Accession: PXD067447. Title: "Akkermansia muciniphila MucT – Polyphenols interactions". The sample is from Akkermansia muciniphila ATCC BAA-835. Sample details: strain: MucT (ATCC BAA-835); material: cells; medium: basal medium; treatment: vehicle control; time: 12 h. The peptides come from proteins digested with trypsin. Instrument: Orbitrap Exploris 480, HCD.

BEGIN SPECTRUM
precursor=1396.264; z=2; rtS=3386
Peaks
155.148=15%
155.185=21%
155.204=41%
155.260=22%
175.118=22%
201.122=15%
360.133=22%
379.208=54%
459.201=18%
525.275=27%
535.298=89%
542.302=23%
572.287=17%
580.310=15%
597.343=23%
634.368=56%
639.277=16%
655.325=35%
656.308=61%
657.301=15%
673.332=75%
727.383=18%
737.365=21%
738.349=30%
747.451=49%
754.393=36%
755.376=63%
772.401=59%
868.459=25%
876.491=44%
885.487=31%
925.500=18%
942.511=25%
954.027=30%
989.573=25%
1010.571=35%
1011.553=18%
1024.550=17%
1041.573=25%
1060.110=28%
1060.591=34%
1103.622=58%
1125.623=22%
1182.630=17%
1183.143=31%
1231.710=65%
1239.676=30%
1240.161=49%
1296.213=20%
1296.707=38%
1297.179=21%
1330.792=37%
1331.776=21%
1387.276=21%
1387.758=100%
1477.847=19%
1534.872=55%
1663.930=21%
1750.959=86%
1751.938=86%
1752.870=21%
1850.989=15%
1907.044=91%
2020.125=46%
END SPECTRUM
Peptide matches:
#1 SLLNNMVIGVSEGFVKNLEIVGVGFR (0.99)
Modified residues: none
Formula: C126H207N33O36S
Theoretical neutral mass: 2790.5102 Da
Explained intensity: 76%
Bonds covered: 22 of 25
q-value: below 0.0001
From protein: Large ribosomal subunit protein uL6 (rplF, B2UQM5)
Stretches of unproven order: S1-L2, G22-V23, G24-F25
Fragment assignments: {"y1": 175.118, "y3": 379.208, "y5": 535.298, "y6": 634.368, "y7": 747.451, "y8": 876.491, "y9": 989.573, "y10": 1103.622, "y11": 1231.710, "y12": 1330.792, "y13": 1477.847, "y14": 1534.872, "y15": 1663.930, "y16": 1750.959, "y17(2+)": 925.500, "y18": 1907.044, "y18(2+)": 954.027, "y19": 2020.125, "y19(2+)": 1010.571, "y20(2+)": 1060.110, "y21(2+)": 1125.623, "y22(2+)": 1182.630, "y23(2+)": 1239.676, "y24(2+)": 1296.213, "b2": 201.122, "b5": 542.302, "b6": 673.332, "b7": 772.401, "b8": 885.487, "b9": 942.511, "b10": 1041.573, "b5-17": 525.275, "b6-18": 655.325, "b6-17": 656.308, "b7-18": 754.393, "b7-17": 755.376, "b8-17": 868.459, "b10-17": 1024.550, "precursor-18(2+)": 1387.276, "precursor-17(2+)": 1387.758, "internal NNM": 360.133, "internal NNMV": 459.201, "y24(2+) M+1": 1296.707}